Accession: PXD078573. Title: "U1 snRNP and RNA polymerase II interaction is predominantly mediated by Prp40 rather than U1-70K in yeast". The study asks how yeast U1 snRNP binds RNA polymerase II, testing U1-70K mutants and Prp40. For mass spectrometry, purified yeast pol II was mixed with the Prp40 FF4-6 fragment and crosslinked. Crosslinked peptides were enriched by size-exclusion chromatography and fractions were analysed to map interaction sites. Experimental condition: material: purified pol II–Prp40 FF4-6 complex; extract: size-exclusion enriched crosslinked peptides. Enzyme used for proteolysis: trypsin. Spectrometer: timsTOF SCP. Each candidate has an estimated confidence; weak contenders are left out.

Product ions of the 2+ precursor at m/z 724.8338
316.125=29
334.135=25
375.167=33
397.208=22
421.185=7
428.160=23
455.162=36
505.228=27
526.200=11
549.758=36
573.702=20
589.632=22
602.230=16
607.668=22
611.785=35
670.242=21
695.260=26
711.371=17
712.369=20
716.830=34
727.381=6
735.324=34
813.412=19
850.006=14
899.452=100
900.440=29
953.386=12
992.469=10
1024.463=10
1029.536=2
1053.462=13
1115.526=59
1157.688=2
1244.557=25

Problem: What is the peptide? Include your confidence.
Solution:
  FGESESTTNVYSK | 99%

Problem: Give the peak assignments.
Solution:
316.125 → b3-18
334.135 → b3
397.208 → y3
549.758 → y10-17^2+
711.371 → y6
899.452 → y8
953.386 → b9
1115.526 → y10
1244.557 → y11

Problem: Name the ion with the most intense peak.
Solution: That's y8 at m/z 899.452, in other words the last 8 residues (STTNVYSK), charge 1+.

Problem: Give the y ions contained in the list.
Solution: y3, y6, y8, y10 and y11.

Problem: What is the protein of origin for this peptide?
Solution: DNA-directed RNA polymerase II subunit RPB3 (RPB3, P16370), residues 104 to 116.